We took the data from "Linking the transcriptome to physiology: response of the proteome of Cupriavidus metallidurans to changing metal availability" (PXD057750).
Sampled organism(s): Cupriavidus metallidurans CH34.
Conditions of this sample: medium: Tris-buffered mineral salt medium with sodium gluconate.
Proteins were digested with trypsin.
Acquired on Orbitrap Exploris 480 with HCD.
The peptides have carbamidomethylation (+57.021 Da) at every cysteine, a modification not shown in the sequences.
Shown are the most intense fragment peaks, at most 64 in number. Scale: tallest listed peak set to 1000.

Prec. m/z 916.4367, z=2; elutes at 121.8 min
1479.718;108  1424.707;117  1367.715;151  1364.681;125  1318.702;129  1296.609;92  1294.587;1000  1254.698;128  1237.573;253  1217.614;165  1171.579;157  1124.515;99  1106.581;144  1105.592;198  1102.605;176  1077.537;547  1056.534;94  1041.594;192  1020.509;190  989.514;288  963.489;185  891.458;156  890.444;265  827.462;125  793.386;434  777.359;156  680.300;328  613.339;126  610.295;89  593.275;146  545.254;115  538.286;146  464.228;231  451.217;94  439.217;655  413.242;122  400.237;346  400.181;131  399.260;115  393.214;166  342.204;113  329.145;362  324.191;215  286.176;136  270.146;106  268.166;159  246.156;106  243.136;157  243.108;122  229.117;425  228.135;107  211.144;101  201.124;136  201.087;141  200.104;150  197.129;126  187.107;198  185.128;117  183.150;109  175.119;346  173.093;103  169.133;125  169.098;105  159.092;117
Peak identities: 175.119 = y1 | 228.135 = internal GGI | 246.156 = y2 | 324.191 = b3 | 439.217 = b4 | 464.228 = y4 | 538.286 = b5 | 593.275 = y5 | 680.300 = y6 | 793.386 = y7 | 963.489 = y9 | 1020.509 = y10 | 1077.537 = y11 | 1237.573 = y12 | 1294.587 = y13
Peptide call: [-17.0265]-QVIDVGCGGGILSESMAR (99%)
PTMs: cyclisation to pyroglutamate on the N-terminus | Calculated monoisotopic mass: 1830.8604 Da | Mass error: -0.9 ppm | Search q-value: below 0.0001 | Species: Cupriavidus metallidurans | Observed mass: 1830.859 Da | Residues whose order the peaks leave open: Q1-I3, G10-I11, S15-M16